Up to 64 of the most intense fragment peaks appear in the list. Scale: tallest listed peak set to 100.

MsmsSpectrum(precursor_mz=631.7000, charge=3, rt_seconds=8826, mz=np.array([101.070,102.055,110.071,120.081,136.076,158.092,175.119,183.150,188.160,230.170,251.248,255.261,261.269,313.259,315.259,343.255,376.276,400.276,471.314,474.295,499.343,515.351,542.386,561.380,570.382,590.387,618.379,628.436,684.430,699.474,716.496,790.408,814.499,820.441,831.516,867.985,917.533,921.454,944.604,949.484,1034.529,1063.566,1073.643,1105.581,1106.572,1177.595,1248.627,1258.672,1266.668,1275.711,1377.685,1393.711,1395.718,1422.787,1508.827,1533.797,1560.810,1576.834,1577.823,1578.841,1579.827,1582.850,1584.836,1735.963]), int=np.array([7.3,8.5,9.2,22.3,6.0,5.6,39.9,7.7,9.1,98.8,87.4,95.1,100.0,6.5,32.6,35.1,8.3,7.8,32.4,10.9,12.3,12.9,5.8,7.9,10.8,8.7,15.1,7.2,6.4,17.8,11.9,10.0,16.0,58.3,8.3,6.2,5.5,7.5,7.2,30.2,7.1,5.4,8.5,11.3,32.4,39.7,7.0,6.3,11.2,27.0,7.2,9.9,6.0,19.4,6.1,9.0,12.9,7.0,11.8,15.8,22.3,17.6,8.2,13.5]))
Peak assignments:
y1 +R 175.119
y4 +ALK[+229.1629] 716.496
y5 +D 831.516
y6 +L 944.604
y7 +E 1073.643
y9 +SD 1275.711
y10 +F 1422.787
b1 +[+229.1629]-I 343.255
b2 +Q 471.314
b3 +F 618.379
b5 +SD 820.441
b6 +E 949.484
b8 +LD 1177.595
b9 +A 1248.627
y1-17 158.092
y2-17 515.351
y3-17 628.436
y4-17 699.474
y5-17 814.499
y9-17 1258.672
y11-17 1533.797
a1 315.259
a3 590.387
int ALK[+229.1629] 542.386
Q immonium 101.070
E immonium 102.055
F immonium 120.081
cleaved tag 230.170
Best candidate: [+229.1629]-IQFSDELDALK[+229.1629]R
Certainty: 0.99
PTMs: a TMT 6/10/11-plex tag on the N-terminus and a TMT 6/10/11-plex tag on K11
Chemical formula: C79[13C]8H143N19[15N]2O25
Monoisotopic mass: 1892.0773 Da
Mass error: +0.5 ppm
Share of listed intensity explained: 49%
Bonds covered: 9 of 11
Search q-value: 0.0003
Source protein: Coiled-coil domain-containing protein 39 (MGAL_10B087466, A0A8B6DXB5)
Position in protein: 308-319
Protein's organism: Mytilus galloprovincialis
Neutral mass: 1892.078 Da

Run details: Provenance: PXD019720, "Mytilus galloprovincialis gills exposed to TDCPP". Sample source (organism): Mytilus galloprovincialis. Proteolytic enzyme: trypsin. Measured on LTQ Orbitrap Elite.